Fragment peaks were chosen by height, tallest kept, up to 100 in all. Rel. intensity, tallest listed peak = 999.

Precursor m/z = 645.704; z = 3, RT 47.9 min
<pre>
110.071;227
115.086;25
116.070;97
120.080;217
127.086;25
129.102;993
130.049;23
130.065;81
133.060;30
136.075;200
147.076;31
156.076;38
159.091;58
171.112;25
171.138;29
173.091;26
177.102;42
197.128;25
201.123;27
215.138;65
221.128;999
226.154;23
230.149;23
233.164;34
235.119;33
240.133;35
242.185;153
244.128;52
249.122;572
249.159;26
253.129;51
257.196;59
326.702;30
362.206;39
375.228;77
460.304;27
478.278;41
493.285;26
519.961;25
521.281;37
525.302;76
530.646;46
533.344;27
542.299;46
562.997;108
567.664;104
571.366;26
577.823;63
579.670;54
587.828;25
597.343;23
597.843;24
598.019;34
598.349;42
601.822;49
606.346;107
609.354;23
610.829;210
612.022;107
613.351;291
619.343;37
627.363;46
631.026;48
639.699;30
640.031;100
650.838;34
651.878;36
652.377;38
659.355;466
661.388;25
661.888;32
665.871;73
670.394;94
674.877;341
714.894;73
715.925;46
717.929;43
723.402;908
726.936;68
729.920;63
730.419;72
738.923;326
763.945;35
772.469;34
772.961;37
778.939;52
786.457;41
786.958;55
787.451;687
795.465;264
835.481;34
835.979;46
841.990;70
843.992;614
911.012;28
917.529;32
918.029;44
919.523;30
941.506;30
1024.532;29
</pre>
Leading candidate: TFLKKYLYEIARRHP
Match confidence: confident
PTMs: none | Molecular formula: C92H143N25O21 | Theoretical neutral mass: 1934.0890 Da | Matched intensity: 57% | Bond coverage: 11 of 14 | From protein: Albumin (ALB, P02768) | Residues: 157-171 | Observed mass: 1934.090 Da
Assignments:
116.07  y1
253.13  y2
375.23  y6 2+
521.28  y8 2+
577.82  y9 2+
659.36  y10 2+
723.40  y11 2+
787.45  y12 2+
525.30  y12 3+
843.99  y13 2+
563.00  y13 3+
917.53  y14 2+
612.02  y14 3+
249.12  b2
362.21  b3
763.95  b12 2+
841.99  b13 2+
235.12  y2-H2O
619.34  y5-NH3
1024.53  y8-NH3
650.84  y10-NH3 2+
714.89  y11-NH3 2+
778.94  y12-NH3 2+
835.48  y13-NH3 2+
221.13  a2
639.70  precursor-H2O 3+
640.03  precursor-NH3 3+
242.19  internal LK
257.20  internal KK
533.34  internal LKKY
110.07  imm H
120.08  imm F
136.08  imm Y
835.98  y13-NH3 2+ isotope
918.03  y14 2+ isotope

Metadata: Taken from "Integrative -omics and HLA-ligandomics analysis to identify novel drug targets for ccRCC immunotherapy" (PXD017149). The origin of the sample is Homo sapiens. Digestion enzyme: none used. The spectra come from LTQ Orbitrap, and fragmentation was by HCD.